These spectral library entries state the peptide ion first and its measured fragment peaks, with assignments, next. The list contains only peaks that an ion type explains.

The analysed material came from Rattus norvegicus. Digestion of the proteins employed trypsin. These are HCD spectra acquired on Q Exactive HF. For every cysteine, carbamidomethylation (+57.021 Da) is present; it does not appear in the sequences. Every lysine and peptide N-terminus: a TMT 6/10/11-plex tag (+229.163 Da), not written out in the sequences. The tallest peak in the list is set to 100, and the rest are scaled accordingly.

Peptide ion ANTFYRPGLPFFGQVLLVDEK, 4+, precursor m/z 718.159
<peaks>
101.072 (rel. int. 8) (Q immonium)
120.081 (rel. int. 44) (F immonium)
136.076 (rel. int. 10) (Y immonium)
185.166 (rel. int. 7) (internal VL-CO)
186.088 (rel. int. 10) (internal GQ)
199.181 (rel. int. 6) (internal LL-CO)
205.098 (rel. int. 4) (internal FG)
213.160 (rel. int. 6) (internal VL)
227.176 (rel. int. 6) (internal LL)
230.171 (rel. int. 21) (cleaved tag)
333.154 (rel. int. 6) (internal FGQ)
376.276 (rel. int. 53) (y1)
487.311 (rel. int. 5) (y2-H2O)
505.319 (rel. int. 49) (y2)
577.282 (rel. int. 4) (internal PFFGQ)
620.345 (rel. int. 89) (y3)
625.349 (rel. int. 33) (b9++)
747.411 (rel. int. 57) (b11++)
820.946 (rel. int. 19) (b12++)
832.500 (rel. int. 31) (y5)
849.457 (rel. int. 19) (b13++)
913.485 (rel. int. 100) (b14++)
945.583 (rel. int. 15) (y6)
963.020 (rel. int. 54) (b15++)
1019.562 (rel. int. 34) (b16++)
</peaks>
Confidence: very high, 99%

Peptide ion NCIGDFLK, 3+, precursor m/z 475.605
<peaks>
120.081 (rel. int. 68) (F immonium)
133.043 (rel. int. 3) (C(cam) immonium)
173.056 (rel. int. 2) (internal GD)
230.171 (rel. int. 17) (cleaved tag)
235.108 (rel. int. 5) (internal DF-CO)
245.185 (rel. int. 2) (y2++)
263.103 (rel. int. 2) (internal DF)
344.214 (rel. int. 12) (b1)
359.249 (rel. int. 2) (y1-NH3)
376.276 (rel. int. 100) (y1)
489.361 (rel. int. 46) (y2)
504.245 (rel. int. 43) (b2)
589.332 (rel. int. 4) (a3)
617.328 (rel. int. 8) (b3)
636.431 (rel. int. 12) (y3)
674.353 (rel. int. 7) (b4)
751.454 (rel. int. 5) (y4)
789.377 (rel. int. 49) (b5)
808.476 (rel. int. 10) (y5)
908.448 (rel. int. 3) (a6)
936.448 (rel. int. 8) (b6)
</peaks>
Confidence: very high, 99%

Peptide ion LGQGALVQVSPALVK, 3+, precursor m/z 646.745
<peaks>
101.072 (rel. int. 10) (Q immonium)
230.170 (rel. int. 28) (cleaved tag)
256.129 (rel. int. 5) (internal SPA)
282.182 (rel. int. 6) (internal PAL)
376.276 (rel. int. 100) (y1)
378.762 (rel. int. 6) (y5++)
412.220 (rel. int. 6) (internal QVSP)
475.345 (rel. int. 88) (y2)
585.357 (rel. int. 7) (b4)
588.430 (rel. int. 17) (y3)
656.394 (rel. int. 33) (b5)
659.474 (rel. int. 10) (y4)
756.520 (rel. int. 50) (y5)
769.479 (rel. int. 56) (b6)
843.551 (rel. int. 21) (y6)
850.529 (rel. int. 11) (b7-H2O)
868.544 (rel. int. 26) (b7)
942.615 (rel. int. 7) (y7)
996.608 (rel. int. 18) (b8)
1182.698 (rel. int. 7) (b10)
</peaks>
Confidence: very high, 99%

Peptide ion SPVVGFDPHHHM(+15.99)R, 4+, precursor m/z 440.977
<peaks>
110.072 (rel. int. 50) (H immonium)
112.088 (rel. int. 10) (R-NH3 immonium)
120.081 (rel. int. 28) (F immonium)
158.093 (rel. int. 10) (y1-NH3)
175.119 (rel. int. 53) (y1)
230.171 (rel. int. 38) (cleaved tag)
317.203 (rel. int. 77) (b1)
320.126 (rel. int. 7) (internal GFD)
383.696 (rel. int. 36) (y6-CH4SO++)
395.217 (rel. int. 11) (y3-CH4SO)
415.696 (rel. int. 39) (y6++)
459.216 (rel. int. 10) (y3)
485.330 (rel. int. 25) (a3)
513.324 (rel. int. 100) (b3)
532.275 (rel. int. 23) (y4-CH4SO)
596.273 (rel. int. 20) (y4)
766.392 (rel. int. 12) (y6-CH4SO)
</peaks>
Confidence: very high, 99%

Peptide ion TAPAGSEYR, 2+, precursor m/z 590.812
<peaks>
102.055 (rel. int. 7) (E immonium)
112.087 (rel. int. 10) (R-NH3 immonium)
136.076 (rel. int. 30) (Y immonium)
157.109 (rel. int. 4) (y1-H2O)
158.093 (rel. int. 24) (y1-NH3)
175.119 (rel. int. 84) (y1)
230.170 (rel. int. 54) (cleaved tag)
303.224 (rel. int. 10) (a1)
321.156 (rel. int. 19) (y2-NH3)
331.218 (rel. int. 36) (b1)
338.183 (rel. int. 100) (y2)
374.261 (rel. int. 11) (a2)
384.244 (rel. int. 5) (b2-H2O)
402.255 (rel. int. 44) (b2)
581.806 (rel. int. 25) (p-H2O++)
627.366 (rel. int. 11) (b5)
714.398 (rel. int. 16) (b6)
779.369 (rel. int. 41) (y7)
815.444 (rel. int. 17) (a7)
843.443 (rel. int. 69) (b7)
850.411 (rel. int. 28) (y8)
978.506 (rel. int. 5) (a8)
1006.502 (rel. int. 19) (b8)
</peaks>
Confidence: very high, 99%